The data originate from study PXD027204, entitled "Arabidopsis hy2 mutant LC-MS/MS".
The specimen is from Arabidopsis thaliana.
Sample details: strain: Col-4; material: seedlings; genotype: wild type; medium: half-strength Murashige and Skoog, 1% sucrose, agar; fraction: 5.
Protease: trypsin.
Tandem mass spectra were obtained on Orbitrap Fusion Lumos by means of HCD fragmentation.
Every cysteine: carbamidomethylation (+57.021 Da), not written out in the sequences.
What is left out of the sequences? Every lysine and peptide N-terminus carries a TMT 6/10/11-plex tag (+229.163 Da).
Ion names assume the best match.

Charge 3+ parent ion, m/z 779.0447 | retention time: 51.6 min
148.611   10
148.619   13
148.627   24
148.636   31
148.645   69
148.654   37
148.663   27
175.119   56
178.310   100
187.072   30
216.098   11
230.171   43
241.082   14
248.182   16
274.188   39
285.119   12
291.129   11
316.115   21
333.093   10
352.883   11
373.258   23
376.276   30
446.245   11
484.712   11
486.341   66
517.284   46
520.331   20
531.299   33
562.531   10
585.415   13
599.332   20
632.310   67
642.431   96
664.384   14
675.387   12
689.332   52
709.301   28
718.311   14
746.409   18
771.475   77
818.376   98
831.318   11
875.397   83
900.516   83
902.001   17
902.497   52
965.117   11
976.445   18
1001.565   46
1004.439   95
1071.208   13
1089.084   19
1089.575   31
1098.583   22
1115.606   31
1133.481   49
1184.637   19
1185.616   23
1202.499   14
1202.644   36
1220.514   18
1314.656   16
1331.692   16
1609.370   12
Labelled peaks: y1 +R (175.119), y2 +V (274.188), y3 +V (373.258), y4 +L (486.341), y5 +V (585.415), y6 +G (642.431), y7 +E (771.475), y8 +E (900.516), y9 +T (1001.565), y10 +N (1115.606), y11 +S (1202.644), y12 +E (1331.692), b2 +ES (446.245), b3 +A (517.284), b4 +N(+0.98) (632.310), b5 +G (689.332), b6 +E (818.376), b7 +G (875.397), b8 +E (1004.439), b9 +E (1133.481), b10 +S (1220.514), y10-NH3 (1098.583), y11-H2O (1184.637), y11-NH3 (1185.616), y12-NH3 (1314.656), b10-H2O (1202.499), a8 (976.445), int. AN(+0.98) (187.072), int. NT (216.098), int. EGE (316.115), cleaved tag (230.171)
Top candidate: ESAN(+0.98)GEGEESNTEEGVLVVR 0.99
Modified residues: deamidation on N4 | Molecular formula: C92[13C]4H156N25[15N]O41 | Share of listed intensity explained: 63% | Backbone bonds with an ion: 18 of 19 | Observed mass: 2334.112 Da | Residues the ladder does not order: E1-S2